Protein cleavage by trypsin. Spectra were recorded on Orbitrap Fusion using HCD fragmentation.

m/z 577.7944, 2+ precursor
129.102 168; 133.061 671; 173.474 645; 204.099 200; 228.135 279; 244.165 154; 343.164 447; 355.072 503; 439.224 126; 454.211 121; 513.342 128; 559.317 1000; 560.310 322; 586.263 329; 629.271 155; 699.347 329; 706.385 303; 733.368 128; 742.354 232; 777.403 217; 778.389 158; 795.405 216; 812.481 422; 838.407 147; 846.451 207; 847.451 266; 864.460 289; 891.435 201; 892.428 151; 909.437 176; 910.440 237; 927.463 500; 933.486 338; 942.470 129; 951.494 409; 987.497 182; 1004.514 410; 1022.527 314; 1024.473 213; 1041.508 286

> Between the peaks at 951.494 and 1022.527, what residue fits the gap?
Taking the difference yields 71.033, in agreement with alanine (A), residue mass 71.037.

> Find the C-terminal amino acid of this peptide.
Asparagine (N)

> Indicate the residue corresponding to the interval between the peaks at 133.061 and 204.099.
Delta = 71.038; match: alanine (A) (residue mass 71.037).

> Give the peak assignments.
133.061 y1; 204.099 y2; 586.263 y6; 699.347 y7; 927.463 y9; 1041.508 y10; 228.135 b2; 343.164 b3; 706.385 b6; 864.460 b8; 951.494 b9; 1022.527 b10; 795.405 y8-NH3; 909.437 y9-H2O; 910.440 y9-NH3; 1024.473 y10-NH3; 439.224 b4-NH3; 846.451 b8-H2O; 933.486 b9-H2O; 1004.514 b10-H2O

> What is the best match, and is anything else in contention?
#1 LNDLLHSASAN, probability 99%

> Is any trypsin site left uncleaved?
Missed sites: 0.